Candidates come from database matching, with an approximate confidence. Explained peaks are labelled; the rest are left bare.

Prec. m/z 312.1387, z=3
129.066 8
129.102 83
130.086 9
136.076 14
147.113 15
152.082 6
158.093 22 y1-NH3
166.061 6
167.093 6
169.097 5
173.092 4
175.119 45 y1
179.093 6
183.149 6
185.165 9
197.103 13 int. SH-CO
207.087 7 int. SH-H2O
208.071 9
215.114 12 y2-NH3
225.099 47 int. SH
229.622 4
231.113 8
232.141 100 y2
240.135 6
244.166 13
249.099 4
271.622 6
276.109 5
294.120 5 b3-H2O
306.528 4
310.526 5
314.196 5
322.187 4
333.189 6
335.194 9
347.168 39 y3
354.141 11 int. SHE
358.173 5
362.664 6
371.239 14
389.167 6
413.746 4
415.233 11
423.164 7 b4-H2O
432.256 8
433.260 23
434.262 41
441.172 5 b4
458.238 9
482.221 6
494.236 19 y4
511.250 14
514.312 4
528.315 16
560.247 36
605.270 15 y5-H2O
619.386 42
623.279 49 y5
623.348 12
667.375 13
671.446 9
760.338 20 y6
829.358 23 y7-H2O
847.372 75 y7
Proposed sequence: SSHEFDGR
How sure: confident, 99%
Calculated mass: 933.3941 Da
Explained intensity: 48%
Cleavages seen: 7 of 7

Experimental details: Enzyme used for proteolysis: trypsin. Which instrument? Q Exactive.